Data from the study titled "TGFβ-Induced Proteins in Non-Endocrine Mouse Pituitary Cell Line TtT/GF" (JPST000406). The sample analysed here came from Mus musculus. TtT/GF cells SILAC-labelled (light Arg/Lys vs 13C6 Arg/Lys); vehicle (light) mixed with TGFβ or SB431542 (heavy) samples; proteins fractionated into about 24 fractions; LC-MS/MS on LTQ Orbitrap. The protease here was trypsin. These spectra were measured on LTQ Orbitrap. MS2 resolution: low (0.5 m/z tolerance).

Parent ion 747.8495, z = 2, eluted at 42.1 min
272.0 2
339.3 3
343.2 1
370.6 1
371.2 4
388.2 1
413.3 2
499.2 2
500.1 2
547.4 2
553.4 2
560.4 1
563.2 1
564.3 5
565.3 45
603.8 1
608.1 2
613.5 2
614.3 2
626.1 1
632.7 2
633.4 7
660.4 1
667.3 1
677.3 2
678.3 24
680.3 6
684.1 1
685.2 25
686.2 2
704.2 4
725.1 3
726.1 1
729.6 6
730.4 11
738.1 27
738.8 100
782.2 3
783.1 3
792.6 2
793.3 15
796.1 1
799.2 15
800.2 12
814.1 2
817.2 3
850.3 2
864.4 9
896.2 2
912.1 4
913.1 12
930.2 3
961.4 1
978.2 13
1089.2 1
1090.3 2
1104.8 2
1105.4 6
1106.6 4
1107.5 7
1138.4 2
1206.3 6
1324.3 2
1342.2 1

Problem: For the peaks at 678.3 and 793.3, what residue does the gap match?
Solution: The difference is 115.0, which corresponds to aspartate (D), residue mass 115.0.

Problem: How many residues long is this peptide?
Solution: Residues: 13.

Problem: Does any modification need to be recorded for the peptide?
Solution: Yes. Mods: carbamidomethylation on C2 and a heavy SILAC label on K13.

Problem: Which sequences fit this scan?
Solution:
  QC(cam)VENADLPEGEK(+6), probability 0.99

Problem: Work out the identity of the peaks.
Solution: y(5) at 565.3, y(6) at 678.3, y(7) at 793.3, y(8) at 864.4, y(9) at 978.2, y(10) at 1107.5, b(7) at 817.2, b(8) at 930.2, b(2)-NH3 at 272.0, b(3)-NH3 at 371.2, b(6)-NH3 at 685.2, b(7)-H2O at 799.2, prec-H2O^2 at 738.8, b(6)-NH3 isotope at 686.2

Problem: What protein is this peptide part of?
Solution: 26S proteasome non-ATPase regulatory subunit 1 (Psmd1, Q3TXS7), residues 111 to 123.